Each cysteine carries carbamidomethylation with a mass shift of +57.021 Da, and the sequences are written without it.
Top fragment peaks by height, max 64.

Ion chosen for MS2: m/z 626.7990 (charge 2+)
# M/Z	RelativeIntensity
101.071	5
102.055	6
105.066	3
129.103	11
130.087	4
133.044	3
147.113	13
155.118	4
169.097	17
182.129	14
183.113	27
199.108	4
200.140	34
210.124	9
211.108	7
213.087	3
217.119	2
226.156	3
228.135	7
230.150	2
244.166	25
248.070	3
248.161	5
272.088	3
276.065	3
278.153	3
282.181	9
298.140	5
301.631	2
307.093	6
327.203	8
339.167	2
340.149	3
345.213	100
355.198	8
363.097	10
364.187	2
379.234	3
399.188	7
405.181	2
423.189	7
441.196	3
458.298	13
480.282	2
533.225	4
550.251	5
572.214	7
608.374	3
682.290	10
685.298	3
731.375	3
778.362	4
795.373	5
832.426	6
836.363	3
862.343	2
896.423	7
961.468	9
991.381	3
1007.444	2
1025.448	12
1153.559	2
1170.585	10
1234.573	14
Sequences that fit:
1) QVETLMQEM(ox)K: 70%
2) QVETLM(ox)QEMK: 30%
The peaks do not settle the modification site.
Matched peaks (top candidate):
- 147.113: y1
- 423.189: y3
- 682.290: y5
- 795.373: y6
- 896.423: y7
- 228.135: b2
- 129.103: y1-H2O
- 130.087: y1-NH3
- 230.150: y2-CH4SO
- 405.181: y3-H2O
- 731.375: y6-CH4SO
- 832.426: y7-CH4SO
- 961.468: y8-CH4SO
- 1007.444: y8-H2O
- 210.124: b2-H2O
- 211.108: b2-NH3
- 339.167: b3-H2O
- 340.149: b3-NH3
- 441.196: b4-NH3
- 101.071: a1
- 200.140: a2
- 102.055: imm E

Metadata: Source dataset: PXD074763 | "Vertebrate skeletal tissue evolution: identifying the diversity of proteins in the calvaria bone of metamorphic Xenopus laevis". Taxon: Xenopus laevis. The sample: material: calvaria bone (frontoparietal); time: stage NF60 (metamorphic tadpole). Protease used: trypsin. Measurements were performed with Q Exactive HF-X as the instrument. These are deconvoluted peaks, so an ion of higher charge, the precursor included, can appear at its 1+ m/z.